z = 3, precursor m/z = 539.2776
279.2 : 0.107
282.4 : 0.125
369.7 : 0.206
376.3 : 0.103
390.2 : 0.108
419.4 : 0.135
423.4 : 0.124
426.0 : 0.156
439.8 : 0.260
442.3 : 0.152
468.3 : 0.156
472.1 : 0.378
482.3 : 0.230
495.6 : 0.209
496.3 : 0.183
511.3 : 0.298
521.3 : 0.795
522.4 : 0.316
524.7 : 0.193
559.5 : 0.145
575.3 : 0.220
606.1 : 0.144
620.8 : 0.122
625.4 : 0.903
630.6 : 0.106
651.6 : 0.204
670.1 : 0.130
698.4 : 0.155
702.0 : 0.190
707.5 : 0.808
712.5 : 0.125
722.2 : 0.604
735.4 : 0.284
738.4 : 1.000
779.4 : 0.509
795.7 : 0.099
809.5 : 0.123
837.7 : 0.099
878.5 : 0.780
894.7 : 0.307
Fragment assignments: 738.4 -> y6, 625.4 -> y5, 707.5 -> y12++, 521.3 -> y9++, 878.5 -> b8, 779.4 -> b7, 894.7 -> y8, 735.4 -> b13++, 439.8 -> b8++, 575.3 -> b5, 369.7 -> y6++, 419.4 -> y7++, 423.4 -> y3, 390.2 -> b7++
Candidates, best first: {"MAPQFFGVISDYLK": "99%"}
Elemental formula: C77H114N16O20S
Calculated mass: 1614.8116 Da
Share of listed intensity explained: 57%
Cleavages seen: 8 of 13
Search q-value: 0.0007
Protein: Glucose-6-phosphate 1-dehydrogenase (zwf, A0A0H3KGM7)
Measured neutral mass: 1614.811 Da
Order not fixed by the main ion series: M1-A2, P3-F5, S10-D11, Y12-L13

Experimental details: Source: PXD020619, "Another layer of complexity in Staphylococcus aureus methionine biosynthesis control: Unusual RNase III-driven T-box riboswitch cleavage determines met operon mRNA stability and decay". This one is from Staphylococcus aureus subsp. aureus str. Newman. Conditions of this sample: strain: Newman; material: cells; medium: chemically defined medium without methionine; treatment: methionine addition after methionine deprivation; dose: 10 mM methionine. The enzyme used for digestion was trypsin. Fragment m/z values are accurate only to about 0.5.